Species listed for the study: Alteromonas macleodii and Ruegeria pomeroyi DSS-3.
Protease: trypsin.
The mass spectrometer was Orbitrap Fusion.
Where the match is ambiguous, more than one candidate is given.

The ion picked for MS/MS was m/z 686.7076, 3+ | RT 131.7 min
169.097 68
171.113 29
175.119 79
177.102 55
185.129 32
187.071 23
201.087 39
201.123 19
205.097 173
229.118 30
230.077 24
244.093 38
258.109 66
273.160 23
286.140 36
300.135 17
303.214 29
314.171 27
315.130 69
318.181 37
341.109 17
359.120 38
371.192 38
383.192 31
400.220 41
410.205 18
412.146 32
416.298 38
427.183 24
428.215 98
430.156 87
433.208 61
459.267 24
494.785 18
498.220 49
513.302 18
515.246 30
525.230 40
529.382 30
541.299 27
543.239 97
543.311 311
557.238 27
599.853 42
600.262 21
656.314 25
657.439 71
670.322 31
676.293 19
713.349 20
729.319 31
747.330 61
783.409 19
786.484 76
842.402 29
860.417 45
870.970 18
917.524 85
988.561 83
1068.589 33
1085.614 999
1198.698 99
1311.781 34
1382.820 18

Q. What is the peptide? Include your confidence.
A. FGLDGGEALIPAMEQIIKR (99%)

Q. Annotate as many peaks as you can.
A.
| m/z | ion |
|---|---|
| 169.10 | int PA |
| 171.11 | int GL |
| 175.12 | y1 |
| 177.10 | a2 |
| 185.13 | int AL |
| 187.07 | int GE |
| 201.09 | int EA |
| 201.12 | int LD-CO |
| 205.10 | b2 |
| 229.12 | int LD |
| 230.08 | int DGG |
| 244.09 | int GGE |
| 258.11 | int EQ |
| 286.14 | int GLD |
| 303.21 | y2 |
| 314.17 | int EAL |
| 315.13 | int GGEA |
| 318.18 | b3 |
| 359.12 | int DGGE |
| 371.19 | int EQI |
| 416.30 | y3 |
| 433.21 | b4 |
| 459.27 | y7++ |
| 494.79 | y8++ |
| 529.38 | y4 |
| 543.31 | y9++ |
| 557.24 | int PAMEQ |
| 599.85 | y10++ |
| 657.44 | y5 |
| 670.32 | int PAMEQI |
| 676.29 | b7 |
| 729.32 | b8-H2O |
| 747.33 | b8 |
| 786.48 | y6 |
| 842.40 | b9-H2O |
| 860.42 | b9 |
| 870.97 | y16++ |
| 917.52 | y7 |
| 988.56 | y8 |
| 1068.59 | y9-NH3 |
| 1085.61 | y9 |
| 1198.70 | y10 |
| 1311.78 | y11 |
| 1382.82 | y12 |

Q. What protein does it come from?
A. 2-oxoglutarate dehydrogenase E1 component (sucA, Q5LXC7, Ruegeria pomeroyi), residues 260 to 278.